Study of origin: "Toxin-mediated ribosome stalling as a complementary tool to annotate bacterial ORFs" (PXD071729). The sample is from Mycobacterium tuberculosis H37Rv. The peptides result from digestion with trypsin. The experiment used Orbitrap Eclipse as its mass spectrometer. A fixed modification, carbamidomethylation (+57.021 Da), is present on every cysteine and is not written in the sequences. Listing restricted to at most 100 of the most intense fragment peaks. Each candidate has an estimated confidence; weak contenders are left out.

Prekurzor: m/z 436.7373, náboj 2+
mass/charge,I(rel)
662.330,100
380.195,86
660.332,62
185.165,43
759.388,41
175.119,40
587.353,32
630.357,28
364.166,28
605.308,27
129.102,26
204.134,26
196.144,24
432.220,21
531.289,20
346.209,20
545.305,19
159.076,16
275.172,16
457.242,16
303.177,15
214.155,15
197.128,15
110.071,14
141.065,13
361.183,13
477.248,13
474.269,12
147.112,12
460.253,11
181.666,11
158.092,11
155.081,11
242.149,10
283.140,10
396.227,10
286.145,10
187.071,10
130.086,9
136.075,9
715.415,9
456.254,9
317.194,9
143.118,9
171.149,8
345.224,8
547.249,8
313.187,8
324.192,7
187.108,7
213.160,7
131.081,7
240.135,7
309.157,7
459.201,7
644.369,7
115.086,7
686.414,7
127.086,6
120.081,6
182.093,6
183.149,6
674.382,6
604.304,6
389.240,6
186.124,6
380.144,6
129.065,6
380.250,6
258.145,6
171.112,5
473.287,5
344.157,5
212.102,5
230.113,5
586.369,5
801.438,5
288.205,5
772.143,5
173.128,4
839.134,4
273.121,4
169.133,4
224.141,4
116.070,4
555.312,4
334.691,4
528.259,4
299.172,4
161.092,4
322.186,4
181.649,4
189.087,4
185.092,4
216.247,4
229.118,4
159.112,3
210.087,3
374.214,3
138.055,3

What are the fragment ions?
y1-H2O: 129.102
y1-NH3: 130.086
y1: 147.112
a2: 183.149
y2-H2O: 186.124
y2-NH3: 187.108
y2: 204.134
internal PGG: 212.102
internal GAL: 242.149
internal PGGA: 283.140
internal GGAL: 299.172
y3: 364.166
y8 2+: 380.195
b5: 396.227
y4: 477.248
y6: 605.308
y7: 662.330
y8: 759.388

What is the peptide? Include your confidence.
IPGGALCGK, probability 99%
Another precursor seems to contribute: SAAVLDAAR (2+, m/z 437.24): b2 159.076, y1 175.119, b3 230.113, y3 317.194, y4 432.220, y5 545.305, y6 644.369, y7 715.415